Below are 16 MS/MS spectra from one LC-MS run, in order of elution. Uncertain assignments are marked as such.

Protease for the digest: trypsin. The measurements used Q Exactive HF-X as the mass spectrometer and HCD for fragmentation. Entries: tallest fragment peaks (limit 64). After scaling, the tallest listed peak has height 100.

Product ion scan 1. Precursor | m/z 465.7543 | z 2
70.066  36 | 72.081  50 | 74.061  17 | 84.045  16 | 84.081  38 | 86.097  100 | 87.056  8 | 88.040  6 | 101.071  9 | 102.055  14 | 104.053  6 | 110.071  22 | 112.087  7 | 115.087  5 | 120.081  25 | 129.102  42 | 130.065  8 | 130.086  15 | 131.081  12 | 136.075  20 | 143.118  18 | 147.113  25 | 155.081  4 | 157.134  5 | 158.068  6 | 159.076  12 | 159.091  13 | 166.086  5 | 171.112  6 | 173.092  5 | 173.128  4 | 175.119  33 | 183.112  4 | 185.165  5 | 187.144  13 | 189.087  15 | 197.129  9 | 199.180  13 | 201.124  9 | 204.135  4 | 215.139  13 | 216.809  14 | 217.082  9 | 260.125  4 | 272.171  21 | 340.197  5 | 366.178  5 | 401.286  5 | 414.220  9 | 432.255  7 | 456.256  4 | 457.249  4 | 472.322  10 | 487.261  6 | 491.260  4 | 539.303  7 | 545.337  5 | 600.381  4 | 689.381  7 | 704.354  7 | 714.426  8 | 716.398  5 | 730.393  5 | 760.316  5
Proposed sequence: SENQALLR
Estimated confidence: more likely than not, 75%
Alternative assignments: nothing close
Assigned peaks:
Imm-E-H2O	84.045
Imm-L/I	86.097
Imm-N	87.056
Imm-Q	101.071
Imm-E	102.055
Imm-R-NH3	112.087
y1	175.119
a2	189.087
b2	217.082
y3	401.286
y4	472.322
y5	600.381
y6	714.426

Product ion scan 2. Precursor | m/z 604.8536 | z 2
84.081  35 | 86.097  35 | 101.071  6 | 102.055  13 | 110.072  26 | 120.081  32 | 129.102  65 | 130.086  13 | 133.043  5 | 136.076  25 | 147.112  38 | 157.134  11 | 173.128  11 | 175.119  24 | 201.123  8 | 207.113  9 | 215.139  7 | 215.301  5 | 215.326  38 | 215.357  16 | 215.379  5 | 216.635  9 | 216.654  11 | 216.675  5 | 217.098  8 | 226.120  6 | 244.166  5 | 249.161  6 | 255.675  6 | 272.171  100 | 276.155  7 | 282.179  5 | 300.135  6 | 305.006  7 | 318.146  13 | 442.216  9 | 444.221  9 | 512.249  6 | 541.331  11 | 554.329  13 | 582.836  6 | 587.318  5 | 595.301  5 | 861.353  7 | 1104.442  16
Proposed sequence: none found

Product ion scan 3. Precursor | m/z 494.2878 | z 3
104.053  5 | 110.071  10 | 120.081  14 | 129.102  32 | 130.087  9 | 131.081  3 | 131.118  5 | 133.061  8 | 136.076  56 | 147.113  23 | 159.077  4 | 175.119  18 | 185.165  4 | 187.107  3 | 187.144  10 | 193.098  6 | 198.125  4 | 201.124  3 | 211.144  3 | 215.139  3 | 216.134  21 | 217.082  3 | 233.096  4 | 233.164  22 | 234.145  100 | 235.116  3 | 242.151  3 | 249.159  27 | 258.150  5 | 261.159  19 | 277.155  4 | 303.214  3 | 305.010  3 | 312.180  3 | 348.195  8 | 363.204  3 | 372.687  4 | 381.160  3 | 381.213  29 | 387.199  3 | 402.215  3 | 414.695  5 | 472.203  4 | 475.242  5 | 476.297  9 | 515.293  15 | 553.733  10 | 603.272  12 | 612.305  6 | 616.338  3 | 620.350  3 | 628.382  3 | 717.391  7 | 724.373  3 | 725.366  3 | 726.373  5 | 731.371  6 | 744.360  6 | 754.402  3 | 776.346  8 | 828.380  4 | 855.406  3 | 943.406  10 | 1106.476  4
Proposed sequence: LQSKPEAVLPDRK
Estimated confidence: more likely than not, 70%
Alternative assignments: nothing close
Assigned peaks:
y1-H2O	129.102
y1-NH3	130.087
y1	147.113
b2	242.151
y4++	258.150
y2	303.214
y4	515.293
y11++	620.350
y5	628.382
b7	754.402

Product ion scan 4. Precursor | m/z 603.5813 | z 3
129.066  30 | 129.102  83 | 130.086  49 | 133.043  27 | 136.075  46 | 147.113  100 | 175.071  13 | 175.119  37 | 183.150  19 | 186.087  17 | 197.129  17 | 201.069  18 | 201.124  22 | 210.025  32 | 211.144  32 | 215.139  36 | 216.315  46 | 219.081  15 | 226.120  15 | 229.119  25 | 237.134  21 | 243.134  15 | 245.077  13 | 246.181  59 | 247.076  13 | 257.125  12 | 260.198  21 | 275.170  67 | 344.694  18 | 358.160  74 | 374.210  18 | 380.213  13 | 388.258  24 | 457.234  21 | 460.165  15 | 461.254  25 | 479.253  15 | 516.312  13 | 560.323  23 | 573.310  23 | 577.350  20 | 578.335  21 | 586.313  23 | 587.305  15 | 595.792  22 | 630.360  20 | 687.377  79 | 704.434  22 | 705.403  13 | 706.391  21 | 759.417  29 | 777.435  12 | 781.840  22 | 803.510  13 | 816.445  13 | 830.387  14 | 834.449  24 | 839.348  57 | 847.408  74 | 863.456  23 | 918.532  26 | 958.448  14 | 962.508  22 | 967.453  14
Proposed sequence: unknown

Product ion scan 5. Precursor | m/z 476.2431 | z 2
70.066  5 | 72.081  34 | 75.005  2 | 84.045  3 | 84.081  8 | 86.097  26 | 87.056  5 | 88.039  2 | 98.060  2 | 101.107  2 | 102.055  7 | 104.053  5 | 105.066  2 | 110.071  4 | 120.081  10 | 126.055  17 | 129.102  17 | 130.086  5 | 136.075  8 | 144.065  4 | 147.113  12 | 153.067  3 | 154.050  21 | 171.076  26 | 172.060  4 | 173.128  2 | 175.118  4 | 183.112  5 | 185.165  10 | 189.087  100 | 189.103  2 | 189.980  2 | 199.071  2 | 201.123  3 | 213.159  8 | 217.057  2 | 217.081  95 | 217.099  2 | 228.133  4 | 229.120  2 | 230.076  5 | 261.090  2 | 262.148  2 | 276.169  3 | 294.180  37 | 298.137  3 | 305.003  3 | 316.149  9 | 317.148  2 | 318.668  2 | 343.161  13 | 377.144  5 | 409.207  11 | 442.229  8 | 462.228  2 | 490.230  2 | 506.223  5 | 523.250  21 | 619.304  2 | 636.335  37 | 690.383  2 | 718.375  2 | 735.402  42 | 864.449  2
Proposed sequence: SEVLDNFK
Estimated confidence: more likely than not, 80%
Alternative assignments: SEVLNDFK, less likely, 15%
Assigned peaks, taking the likeliest candidate:
Imm-V	72.081
Imm-E-H2O	84.045
Imm-K-NH3	84.081
Imm-L/I	86.097
Imm-N	87.056
Imm-D	88.039
Imm-K	101.107
Imm-E	102.055
Imm-F	120.081
y1-H2O	129.102
y1-NH3	130.086
y1	147.113
int(VL-CO)	185.165
a2	189.087
b2-H2O	199.071
int(EV-CO)	201.123
int(VL)	213.159
b2	217.081
int(EV)	229.120
int(DN)	230.076
y2-H2O	276.169
y2	294.180
b3-H2O	298.137
b3	316.149
y5++	318.668
int(LDN)	343.161
int(DNF)	377.144
int(VLDN)	442.229
int(LDNF)	490.230
y4-NH3	506.223
y4	523.250
y5-NH3	619.304
y5	636.335
y6-NH3	718.375
y6	735.402
y7	864.449

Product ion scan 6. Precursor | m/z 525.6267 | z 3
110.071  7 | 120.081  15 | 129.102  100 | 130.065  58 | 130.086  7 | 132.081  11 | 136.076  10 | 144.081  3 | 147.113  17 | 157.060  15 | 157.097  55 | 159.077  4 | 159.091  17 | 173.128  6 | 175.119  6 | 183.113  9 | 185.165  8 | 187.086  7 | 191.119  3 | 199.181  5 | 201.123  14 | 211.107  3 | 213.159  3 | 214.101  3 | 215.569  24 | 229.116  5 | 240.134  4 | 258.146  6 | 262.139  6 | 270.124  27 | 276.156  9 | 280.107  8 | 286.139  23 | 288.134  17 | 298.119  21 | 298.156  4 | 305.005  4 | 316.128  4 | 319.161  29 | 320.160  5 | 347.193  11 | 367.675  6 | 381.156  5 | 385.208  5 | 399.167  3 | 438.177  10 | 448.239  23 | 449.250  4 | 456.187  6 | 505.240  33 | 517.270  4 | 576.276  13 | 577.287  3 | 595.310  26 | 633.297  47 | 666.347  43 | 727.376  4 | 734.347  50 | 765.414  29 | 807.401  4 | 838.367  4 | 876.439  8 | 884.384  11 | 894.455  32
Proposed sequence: no confident match

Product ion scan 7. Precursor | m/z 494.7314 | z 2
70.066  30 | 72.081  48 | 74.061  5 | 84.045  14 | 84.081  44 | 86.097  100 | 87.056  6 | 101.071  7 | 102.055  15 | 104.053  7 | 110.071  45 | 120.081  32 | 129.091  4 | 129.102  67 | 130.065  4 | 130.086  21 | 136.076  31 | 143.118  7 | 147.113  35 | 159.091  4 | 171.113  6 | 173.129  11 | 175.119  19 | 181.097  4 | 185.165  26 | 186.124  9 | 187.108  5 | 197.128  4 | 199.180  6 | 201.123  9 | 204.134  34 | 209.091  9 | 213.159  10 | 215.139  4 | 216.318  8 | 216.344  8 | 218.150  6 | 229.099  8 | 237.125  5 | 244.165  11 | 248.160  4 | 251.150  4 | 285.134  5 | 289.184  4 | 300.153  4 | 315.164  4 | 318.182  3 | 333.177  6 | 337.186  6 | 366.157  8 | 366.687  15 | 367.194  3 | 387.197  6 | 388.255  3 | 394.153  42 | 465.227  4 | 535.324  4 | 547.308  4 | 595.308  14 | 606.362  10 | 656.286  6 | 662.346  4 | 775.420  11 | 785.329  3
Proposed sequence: unidentified

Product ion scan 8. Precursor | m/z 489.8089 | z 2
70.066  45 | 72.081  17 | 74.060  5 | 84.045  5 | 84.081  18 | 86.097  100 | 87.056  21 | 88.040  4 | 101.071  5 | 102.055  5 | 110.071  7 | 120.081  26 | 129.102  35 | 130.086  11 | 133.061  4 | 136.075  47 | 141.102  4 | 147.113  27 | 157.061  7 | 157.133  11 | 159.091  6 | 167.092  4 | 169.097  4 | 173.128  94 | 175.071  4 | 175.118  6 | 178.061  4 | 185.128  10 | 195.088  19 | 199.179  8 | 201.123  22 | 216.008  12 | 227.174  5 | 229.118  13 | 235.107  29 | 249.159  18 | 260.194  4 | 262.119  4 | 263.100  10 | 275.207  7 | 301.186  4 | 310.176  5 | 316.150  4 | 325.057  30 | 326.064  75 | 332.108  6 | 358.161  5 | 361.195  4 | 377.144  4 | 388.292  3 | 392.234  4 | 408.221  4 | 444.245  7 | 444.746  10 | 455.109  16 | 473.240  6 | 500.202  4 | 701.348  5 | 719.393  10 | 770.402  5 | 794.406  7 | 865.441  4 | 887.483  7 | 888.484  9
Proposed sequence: unknown

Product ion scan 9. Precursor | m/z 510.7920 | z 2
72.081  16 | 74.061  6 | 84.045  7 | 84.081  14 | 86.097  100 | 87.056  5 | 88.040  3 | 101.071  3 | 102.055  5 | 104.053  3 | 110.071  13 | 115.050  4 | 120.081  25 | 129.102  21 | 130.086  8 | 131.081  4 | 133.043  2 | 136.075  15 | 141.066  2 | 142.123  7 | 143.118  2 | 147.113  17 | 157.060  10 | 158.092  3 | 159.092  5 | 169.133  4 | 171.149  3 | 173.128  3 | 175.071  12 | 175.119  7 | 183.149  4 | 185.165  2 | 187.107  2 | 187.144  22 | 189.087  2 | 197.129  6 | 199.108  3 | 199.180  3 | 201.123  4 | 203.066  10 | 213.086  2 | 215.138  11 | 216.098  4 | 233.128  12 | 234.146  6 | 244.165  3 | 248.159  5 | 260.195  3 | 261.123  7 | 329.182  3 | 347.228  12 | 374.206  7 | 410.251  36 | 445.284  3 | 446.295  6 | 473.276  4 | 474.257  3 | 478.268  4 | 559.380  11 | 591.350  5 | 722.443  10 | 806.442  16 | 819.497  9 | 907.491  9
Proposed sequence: ITSQLMSLK
Estimated confidence: almost certain, 98%
Alternative assignments: nothing close
Mods: none
Assigned peaks:
Imm-T	74.061
Imm-Q-NH3	84.045
Imm-K-NH3	84.081
Imm-L/I	86.097
Imm-Q	101.071
Imm-M	104.053
y1-H2O	129.102
y1-NH3	130.086
y1	147.113
a2	187.144
b2-H2O	197.129
b2	215.138
y2	260.195
int(SQL)	329.182
y3	347.228
y4	478.268
y5	591.350
y7	806.442
y8	907.491
Probable second peptide in the scan: SDPYLVISK (2+, m/z 511.28): b2 203.066, y2 234.146, y4 446.295, y5 559.380, y6 722.443, y7 819.497

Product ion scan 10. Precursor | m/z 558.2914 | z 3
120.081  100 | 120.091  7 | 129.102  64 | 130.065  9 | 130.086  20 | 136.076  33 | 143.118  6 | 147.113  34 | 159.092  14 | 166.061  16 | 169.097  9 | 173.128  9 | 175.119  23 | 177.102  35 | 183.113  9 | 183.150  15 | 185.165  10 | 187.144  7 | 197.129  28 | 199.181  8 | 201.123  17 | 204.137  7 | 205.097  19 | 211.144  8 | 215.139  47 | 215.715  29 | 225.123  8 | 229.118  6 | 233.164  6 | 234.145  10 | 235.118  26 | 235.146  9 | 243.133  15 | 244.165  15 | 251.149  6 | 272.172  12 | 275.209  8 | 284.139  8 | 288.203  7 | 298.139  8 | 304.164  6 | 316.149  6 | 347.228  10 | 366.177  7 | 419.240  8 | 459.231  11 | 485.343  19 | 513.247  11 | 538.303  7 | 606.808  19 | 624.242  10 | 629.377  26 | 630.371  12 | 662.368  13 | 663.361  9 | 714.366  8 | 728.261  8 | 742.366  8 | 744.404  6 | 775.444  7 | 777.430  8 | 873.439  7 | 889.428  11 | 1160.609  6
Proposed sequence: FDLHPNSSLDTVLSK
Estimated confidence: highly likely, 90%
Alternative assignments: nothing close
Mods: none
Assigned peaks:
Imm-F	120.081
y1-H2O	129.102
y1-NH3	130.086
y1	147.113
y4-NH3++	215.139
y2	234.145
int(SLD-H2O)	298.139
int(SLD)	316.149
y3	347.228
int(DLH)	366.177
b4	513.247
y6	662.368
y7	775.444
y11	1160.609

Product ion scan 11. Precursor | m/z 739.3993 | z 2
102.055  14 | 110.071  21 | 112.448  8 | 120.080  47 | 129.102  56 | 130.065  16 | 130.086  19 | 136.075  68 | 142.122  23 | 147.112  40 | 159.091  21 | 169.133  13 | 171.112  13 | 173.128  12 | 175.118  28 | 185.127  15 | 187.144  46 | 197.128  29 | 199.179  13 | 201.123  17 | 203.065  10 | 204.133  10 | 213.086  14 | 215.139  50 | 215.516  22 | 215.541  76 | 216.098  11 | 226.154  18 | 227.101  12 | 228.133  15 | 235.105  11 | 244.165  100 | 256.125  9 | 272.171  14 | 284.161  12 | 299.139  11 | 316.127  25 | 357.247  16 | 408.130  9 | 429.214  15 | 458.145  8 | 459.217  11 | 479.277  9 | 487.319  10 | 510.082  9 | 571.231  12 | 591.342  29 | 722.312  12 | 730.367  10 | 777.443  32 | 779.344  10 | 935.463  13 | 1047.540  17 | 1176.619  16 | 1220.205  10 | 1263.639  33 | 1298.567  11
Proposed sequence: ITSDGNLSVSFIPK
Estimated confidence: almost certain, 98%
Alternative assignments: nothing close
Mods: none
Assigned peaks:
Imm-F	120.080
y1-H2O	129.102
y1-NH3	130.086
y1	147.112
a2	187.144
b2-H2O	197.128
b2	215.139
y2-H2O	226.154
y2	244.165
b3-H2O	284.161
y3	357.247
b6-NH3	571.231
y5	591.342
y7	777.443
y11	1176.619
y12	1263.639

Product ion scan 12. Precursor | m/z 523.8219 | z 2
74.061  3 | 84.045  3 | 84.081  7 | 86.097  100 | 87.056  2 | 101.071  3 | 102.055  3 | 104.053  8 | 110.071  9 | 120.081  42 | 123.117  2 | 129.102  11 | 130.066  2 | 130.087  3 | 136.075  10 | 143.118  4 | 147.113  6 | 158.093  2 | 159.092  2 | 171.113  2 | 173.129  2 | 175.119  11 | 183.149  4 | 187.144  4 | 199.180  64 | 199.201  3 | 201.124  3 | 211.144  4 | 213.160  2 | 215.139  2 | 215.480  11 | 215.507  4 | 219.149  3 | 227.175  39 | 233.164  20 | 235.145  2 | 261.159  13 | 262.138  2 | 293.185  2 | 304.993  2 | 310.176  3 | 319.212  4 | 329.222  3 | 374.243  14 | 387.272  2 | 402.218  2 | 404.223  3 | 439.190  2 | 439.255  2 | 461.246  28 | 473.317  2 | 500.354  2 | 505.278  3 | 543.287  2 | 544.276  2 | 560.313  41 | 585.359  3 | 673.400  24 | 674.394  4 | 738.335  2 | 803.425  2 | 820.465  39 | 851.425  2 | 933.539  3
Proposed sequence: LLFLVGQTR
Estimated confidence: almost certain, 98%
Alternative assignments: nothing close
Mods: none
Assigned peaks:
Imm-T	74.061
Imm-Q-NH3	84.045
Imm-L/I	86.097
Imm-Q	101.071
Imm-F	120.081
y1-NH3	158.093
y1	175.119
a2	199.180
int(LV)	213.160
b2	227.175
int(LF-CO)	233.164
int(LF)	261.159
b3	374.243
y3	404.223
y4	461.246
y5-NH3	543.287
y5	560.313
y6	673.400
y7	820.465

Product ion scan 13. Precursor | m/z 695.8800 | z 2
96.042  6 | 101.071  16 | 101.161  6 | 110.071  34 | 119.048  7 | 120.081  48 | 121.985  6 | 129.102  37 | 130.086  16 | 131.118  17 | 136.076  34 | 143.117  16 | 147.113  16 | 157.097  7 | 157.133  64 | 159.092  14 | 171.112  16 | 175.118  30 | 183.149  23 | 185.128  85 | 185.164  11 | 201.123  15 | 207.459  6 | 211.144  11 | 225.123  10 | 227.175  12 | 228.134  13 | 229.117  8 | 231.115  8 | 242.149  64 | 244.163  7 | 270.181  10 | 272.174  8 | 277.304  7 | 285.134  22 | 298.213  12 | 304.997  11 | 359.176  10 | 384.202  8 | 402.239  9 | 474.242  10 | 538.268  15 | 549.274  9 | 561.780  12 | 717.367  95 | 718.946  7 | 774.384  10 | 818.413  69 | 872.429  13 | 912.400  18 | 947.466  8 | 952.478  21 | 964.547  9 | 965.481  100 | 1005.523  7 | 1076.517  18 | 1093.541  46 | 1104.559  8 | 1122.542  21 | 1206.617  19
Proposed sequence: AILQFTPASWTR
Estimated confidence: almost certain, 98%
Alternative assignments: nothing close
Mods: none
Assigned peaks:
Imm-Q	101.071
Imm-F	120.081
a2	157.133
Imm-W	159.092
y1	175.118
b2	185.128
int(IL)	227.175
int(LQ)	242.149
b3	298.213
y8-H2O++	474.242
y9-H2O++	538.268
y4	549.274
y6	717.367
y7	818.413
y8-H2O	947.466
y8	965.481
y9-NH3	1076.517
y9	1093.541
y10	1206.617

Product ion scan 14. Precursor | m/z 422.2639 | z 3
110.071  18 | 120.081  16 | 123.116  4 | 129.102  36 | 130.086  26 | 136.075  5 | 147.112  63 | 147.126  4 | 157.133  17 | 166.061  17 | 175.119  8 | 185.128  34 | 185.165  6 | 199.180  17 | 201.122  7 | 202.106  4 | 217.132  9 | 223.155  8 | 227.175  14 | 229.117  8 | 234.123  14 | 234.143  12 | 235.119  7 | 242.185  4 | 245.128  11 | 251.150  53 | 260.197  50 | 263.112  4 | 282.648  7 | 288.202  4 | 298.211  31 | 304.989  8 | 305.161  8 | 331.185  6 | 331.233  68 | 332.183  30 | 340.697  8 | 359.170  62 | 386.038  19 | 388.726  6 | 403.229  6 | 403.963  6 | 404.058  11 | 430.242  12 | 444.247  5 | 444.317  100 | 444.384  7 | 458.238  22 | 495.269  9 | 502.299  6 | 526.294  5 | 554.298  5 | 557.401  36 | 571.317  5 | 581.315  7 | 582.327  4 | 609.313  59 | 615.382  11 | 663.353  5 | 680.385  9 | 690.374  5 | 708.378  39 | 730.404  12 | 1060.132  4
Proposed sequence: IHPFNVLLALK
Estimated confidence: almost certain, 99%
Alternative assignments: nothing close
Mods: none
Assigned peaks:
Imm-H	110.071
Imm-F	120.081
y1-H2O	129.102
y1-NH3	130.086
y1	147.112
int(LA-CO)	157.133
int(LA)	185.128
int(LL-CO)	199.180
int(PF-CO)	217.132
a2	223.155
int(LL)	227.175
int(HP)	235.119
y2-H2O	242.185
int(PF)	245.128
b2	251.150
y2	260.197
int(LLA)	298.211
b5++	305.161
y3	331.233
int(PFN)	359.170
y4	444.317
int(PFNV)	458.238
b4	495.269
y5	557.401
a5	581.315
b5	609.313
a6	680.385
b6-H2O	690.374
b6	708.378

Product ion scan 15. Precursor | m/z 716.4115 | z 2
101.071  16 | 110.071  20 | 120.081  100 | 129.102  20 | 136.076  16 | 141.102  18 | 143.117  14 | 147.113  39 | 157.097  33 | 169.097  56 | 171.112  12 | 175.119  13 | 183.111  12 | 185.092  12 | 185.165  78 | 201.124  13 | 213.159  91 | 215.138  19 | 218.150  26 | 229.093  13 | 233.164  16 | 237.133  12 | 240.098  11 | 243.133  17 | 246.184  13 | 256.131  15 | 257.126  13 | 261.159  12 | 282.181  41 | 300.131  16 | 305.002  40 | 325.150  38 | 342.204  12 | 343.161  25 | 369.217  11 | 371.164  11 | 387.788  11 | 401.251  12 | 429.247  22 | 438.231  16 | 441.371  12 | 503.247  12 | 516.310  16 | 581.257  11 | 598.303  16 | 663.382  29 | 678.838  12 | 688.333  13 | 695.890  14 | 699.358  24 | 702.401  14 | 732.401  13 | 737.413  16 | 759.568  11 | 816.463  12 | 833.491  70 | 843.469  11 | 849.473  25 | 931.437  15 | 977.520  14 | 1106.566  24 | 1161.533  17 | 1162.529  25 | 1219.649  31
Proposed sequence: LVLEQFDDLLVK
Estimated confidence: highly likely, 90%
Alternative assignments: nothing close
Mods: none
Assigned peaks:
Imm-Q	101.071
Imm-F	120.081
y1-H2O	129.102
y1	147.113
a2	185.165
b2	213.159
y2	246.184
int(VLE)	342.204
y6	702.401
y7	849.473
y8	977.520
y9	1106.566
y10	1219.649

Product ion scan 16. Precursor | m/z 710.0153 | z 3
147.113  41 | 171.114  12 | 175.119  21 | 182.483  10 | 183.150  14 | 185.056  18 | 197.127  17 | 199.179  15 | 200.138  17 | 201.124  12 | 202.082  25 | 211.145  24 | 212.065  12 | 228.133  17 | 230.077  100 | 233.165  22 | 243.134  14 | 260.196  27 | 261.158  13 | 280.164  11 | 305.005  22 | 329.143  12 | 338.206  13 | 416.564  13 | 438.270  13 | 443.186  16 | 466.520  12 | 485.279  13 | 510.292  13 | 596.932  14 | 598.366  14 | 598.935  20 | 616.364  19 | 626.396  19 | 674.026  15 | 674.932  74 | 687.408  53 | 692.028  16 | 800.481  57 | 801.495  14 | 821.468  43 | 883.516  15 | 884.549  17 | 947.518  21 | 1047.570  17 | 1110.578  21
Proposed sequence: DNVNIEDAFYM[+15.9949]LAQDILK
Estimated confidence: almost certain, 99%
Alternative assignments: nothing close
Mods: oxidation on M11
Assigned peaks:
y1	147.113
int(NI-CO)	200.138
a2	202.082
b2-H2O	212.065
int(NI)	228.133
b2	230.077
int(IE)	243.134
y2	260.196
b3	329.143
b4	443.186
y5	616.364
y6	687.408
y7	800.481
y8-CH4SO	883.516
y8	947.518
y9	1110.578